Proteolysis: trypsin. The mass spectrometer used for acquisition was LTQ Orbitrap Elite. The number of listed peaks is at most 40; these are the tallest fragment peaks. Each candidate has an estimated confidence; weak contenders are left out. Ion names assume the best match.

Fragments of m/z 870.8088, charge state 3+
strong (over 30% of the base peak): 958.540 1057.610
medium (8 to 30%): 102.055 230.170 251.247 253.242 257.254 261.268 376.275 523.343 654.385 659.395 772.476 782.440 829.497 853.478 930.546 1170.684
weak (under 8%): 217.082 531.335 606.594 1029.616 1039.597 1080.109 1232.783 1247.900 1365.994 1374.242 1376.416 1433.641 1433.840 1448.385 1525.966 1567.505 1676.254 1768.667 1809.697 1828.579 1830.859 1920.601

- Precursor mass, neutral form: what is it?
  2609.405 Da [(m/z − 1.00728) × 3].

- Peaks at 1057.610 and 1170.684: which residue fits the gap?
  Here the gap is 113.074, a match for leucine or isoleucine (L/I) with its residue mass of 113.084.

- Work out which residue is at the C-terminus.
  K, lysine.

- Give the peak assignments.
  376.275 y1 +K[+229.1629]
523.343 y2 +F
654.385 y3 +M
782.440 y4 +Q
853.478 y5 +A
531.335 b3 +[+229.1629]-VTT
659.395 b4 +Q
772.476 b5 +L
829.497 b6 +G
958.540 b7 +E
1057.610 b8 +V
1170.684 b9 +L
1039.597 b8-H2O
930.546 a7
1029.616 a8
217.082 internal SE
102.055 immonium E
230.170 cleaved tag

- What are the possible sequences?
  [+229.1629]-VTTQLGEVLSEEELAQMFK[+229.1629]
Chance of being right: 99%
Alternatives: none in contention

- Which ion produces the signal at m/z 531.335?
  Peak m/z 531.335 -> b3: the first 3 residues (VTT), charge 1+.

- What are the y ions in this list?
  y1, y2, y3, y4 and y5.